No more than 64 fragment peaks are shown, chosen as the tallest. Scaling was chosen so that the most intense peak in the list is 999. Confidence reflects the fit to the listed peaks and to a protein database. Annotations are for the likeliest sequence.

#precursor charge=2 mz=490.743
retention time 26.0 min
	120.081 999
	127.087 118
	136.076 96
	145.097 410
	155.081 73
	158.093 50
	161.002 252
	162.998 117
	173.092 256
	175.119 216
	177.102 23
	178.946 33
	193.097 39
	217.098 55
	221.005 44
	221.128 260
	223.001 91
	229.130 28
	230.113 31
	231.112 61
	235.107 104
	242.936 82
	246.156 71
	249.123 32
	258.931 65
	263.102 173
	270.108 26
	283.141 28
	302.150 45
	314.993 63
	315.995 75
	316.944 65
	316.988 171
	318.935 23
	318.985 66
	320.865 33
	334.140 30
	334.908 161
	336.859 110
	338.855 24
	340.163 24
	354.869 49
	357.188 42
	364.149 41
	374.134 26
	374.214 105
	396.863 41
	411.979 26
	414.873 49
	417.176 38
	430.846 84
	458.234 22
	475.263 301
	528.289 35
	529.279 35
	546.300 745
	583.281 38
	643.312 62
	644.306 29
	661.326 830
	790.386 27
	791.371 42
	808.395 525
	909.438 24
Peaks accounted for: 175.119 [y1]; 246.156 [y2]; 374.214 [y3]; 475.263 [y4]; 546.300 [y5]; 661.326 [y6]; 808.395 [y7]; 909.438 [y8]; 173.092 [b2]; 158.093 [y1-NH3]; 229.130 [y2-NH3]; 357.188 [y3-NH3]; 458.234 [y4-NH3]; 528.289 [y5-H2O]; 643.312 [y6-H2O]; 644.306 [y6-NH3]; 790.386 [y7-H2O]; 791.371 [y7-NH3]; 155.081 [b2-H2O]; 302.150 [b3-H2O]; 417.176 [b4-H2O]; 145.097 [a2]; 221.128 [internal-TF-CO]; 230.113 [internal-TQ]; 231.112 [internal-TF-H2O]; 235.107 [internal-FD-CO]; 249.123 [internal-TF]; 263.102 [internal-FD]; 334.140 [internal-FDA]; 364.149 [internal-TFD]; 120.081 [F immonium]
Candidates, best first:
* ATFDATQAR (prob. 99%)
Modified residues: none; Elemental formula: C41H65N13O15; Calculated mass: 979.4723 Da; Cleavages seen: 8 of 8; Stretches of unproven order: none

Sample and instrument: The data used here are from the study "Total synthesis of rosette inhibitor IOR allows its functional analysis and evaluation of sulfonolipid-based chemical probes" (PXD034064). Proteolysis: trypsin.